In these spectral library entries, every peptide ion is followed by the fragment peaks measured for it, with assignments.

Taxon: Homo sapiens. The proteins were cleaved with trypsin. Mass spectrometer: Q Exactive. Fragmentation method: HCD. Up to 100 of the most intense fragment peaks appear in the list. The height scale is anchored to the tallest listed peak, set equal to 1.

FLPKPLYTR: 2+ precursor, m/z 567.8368
(84.045 0.02)
(84.081 0.11) = imm K-NH3
(86.097 0.23) = imm L/I
(110.072 0.06)
(112.087 0.01) = imm R-NH3
(120.081 0.39) = imm F
(129.103 0.71)
(130.087 0.02)
(136.076 0.10) = imm Y
(147.113 0.01)
(175.119 0.08) = y1
(179.081 0.05)
(183.150 0.02) = internal LP-CO
(207.077 0.03)
(208.321 0.05)
(211.145 0.04) = internal LP
(226.155 0.42) = internal PK
(233.165 0.37) = a2
(244.165 0.07)
(249.159 0.02)
(250.167 0.01)
(261.160 0.05) = b2
(304.720 0.02)
(325.188 0.09) = y5(2+)
(389.235 0.04) = y6(2+)
(437.761 0.17) = y7(2+)
(439.227 0.03) = y3
(494.302 0.02) = y8(2+)
(545.823 0.01)
(552.316 0.02) = y4
(631.338 0.02)
(632.341 0.03) = y5-NH3
(649.368 1.00) = y5
(777.458 0.07) = y6
(857.488 0.01) = y7-NH3
(874.516 0.54) = y7
Chance of being right: 0.99

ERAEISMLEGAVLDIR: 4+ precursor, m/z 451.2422
(129.103 0.03)
(136.076 0.02)
(143.082 0.03)
(156.113 0.02)
(158.093 0.03) = y1-NH3
(159.092 0.03)
(175.119 0.17) = y1
(187.072 0.03) = internal EG
(191.085 0.07) = internal SM-CO
(201.124 0.03) = internal IS
(208.189 0.11)
(215.139 0.04) = internal EI-CO
(217.137 0.06)
(219.080 0.03) = internal SM
(229.118 0.02) = internal LD
(243.135 0.07) = internal EI
(271.177 0.06) = y2-NH3
(288.203 1.00) = y2
(300.156 0.03) = internal LEG
(304.721 0.04)
(403.230 0.35) = y3
(458.236 0.07) = a4
(486.232 0.29) = b4
(500.221 0.02)
(516.314 0.32) = y4
(571.326 0.03)
(599.320 0.11) = b5
(615.383 0.09) = y5
(658.350 0.02) = a6
(668.337 0.11) = b6-H2O
(686.342 0.15) = b6
(743.443 0.13) = y7
(789.399 0.07)
(799.375 0.07) = b7-H2O
(817.387 0.28) = b7
(872.484 0.13) = y8
(902.470 0.02)
(912.466 0.02) = b8-H2O
(930.467 0.09) = b8
(985.590 0.02)
(1116.534 0.10) = b10
(1187.564 0.03) = b11
Chance of being right: 0.99